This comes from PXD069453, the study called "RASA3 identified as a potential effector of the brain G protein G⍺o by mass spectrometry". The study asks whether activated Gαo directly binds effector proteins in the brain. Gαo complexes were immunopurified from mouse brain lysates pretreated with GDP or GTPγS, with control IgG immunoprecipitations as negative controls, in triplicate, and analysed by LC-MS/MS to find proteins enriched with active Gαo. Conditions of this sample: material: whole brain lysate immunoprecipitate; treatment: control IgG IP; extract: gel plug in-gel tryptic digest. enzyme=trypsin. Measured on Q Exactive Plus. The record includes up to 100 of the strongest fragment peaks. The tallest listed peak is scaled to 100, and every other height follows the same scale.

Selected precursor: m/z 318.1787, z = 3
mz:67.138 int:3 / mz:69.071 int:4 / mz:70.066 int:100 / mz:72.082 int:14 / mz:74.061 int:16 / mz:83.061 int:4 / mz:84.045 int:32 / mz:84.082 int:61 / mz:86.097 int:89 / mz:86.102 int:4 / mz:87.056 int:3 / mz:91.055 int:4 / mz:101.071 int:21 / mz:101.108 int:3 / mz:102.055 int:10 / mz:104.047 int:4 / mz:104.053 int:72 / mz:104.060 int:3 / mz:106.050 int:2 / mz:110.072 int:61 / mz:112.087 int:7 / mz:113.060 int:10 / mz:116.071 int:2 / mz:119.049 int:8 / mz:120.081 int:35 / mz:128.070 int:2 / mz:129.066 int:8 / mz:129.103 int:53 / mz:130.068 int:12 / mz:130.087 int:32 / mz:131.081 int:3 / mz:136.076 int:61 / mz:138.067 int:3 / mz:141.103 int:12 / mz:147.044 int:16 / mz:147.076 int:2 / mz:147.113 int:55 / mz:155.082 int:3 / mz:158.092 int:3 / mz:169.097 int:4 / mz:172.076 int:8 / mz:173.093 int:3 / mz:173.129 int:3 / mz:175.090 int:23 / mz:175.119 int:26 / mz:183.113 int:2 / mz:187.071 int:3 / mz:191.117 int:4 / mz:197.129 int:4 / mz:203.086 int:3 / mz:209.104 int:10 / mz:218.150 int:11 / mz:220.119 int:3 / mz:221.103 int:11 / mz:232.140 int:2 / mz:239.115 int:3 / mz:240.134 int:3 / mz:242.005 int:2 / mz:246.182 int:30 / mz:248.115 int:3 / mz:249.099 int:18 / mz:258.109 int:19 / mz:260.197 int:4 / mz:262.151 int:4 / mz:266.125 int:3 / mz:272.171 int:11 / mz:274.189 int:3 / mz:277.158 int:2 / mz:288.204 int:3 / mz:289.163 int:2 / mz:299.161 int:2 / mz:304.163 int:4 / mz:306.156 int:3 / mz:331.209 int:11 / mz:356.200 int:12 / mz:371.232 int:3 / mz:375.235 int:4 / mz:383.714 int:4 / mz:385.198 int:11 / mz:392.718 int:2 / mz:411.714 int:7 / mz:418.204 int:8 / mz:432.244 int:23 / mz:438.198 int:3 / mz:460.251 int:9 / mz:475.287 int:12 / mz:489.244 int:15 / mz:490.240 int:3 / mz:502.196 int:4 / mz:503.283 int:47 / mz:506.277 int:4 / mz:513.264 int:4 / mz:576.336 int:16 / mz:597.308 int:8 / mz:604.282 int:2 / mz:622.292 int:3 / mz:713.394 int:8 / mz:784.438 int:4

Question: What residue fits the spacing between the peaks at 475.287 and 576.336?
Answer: Spacing 101.049 -> threonine (T), residue mass 101.048.

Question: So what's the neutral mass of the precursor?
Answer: 951.514 Da, from (m/z − 1.00728) × 3.

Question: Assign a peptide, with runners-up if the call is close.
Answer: APAHTSQLK
Estimated confidence: firm

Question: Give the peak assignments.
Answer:
- P immonium, 70.066
- L/I immonium, 86.097
- K-NH3 immonium, 84.082
- H immonium, 110.072
- y1, 147.113
- y1-H2O, 129.103
- Q-NH3 immonium, 84.045
- y1-NH3, 130.087
- y8-H2O^2+, 432.244
- Q immonium, 101.071
- y5, 576.336
- y1^2+, 74.061
- a2, 141.103
- y4, 475.287
- y6, 713.394
- b2, 169.097
- y2, 260.197
- y7-H2O^2+, 383.714
- y7, 784.438
- y7^3+, 262.151
- internal PAH, 306.156
- b3, 240.134
- y3-NH3, 371.232
- internal PAHTSQ, 622.292
- K immonium, 101.108
- y7^2+, 392.718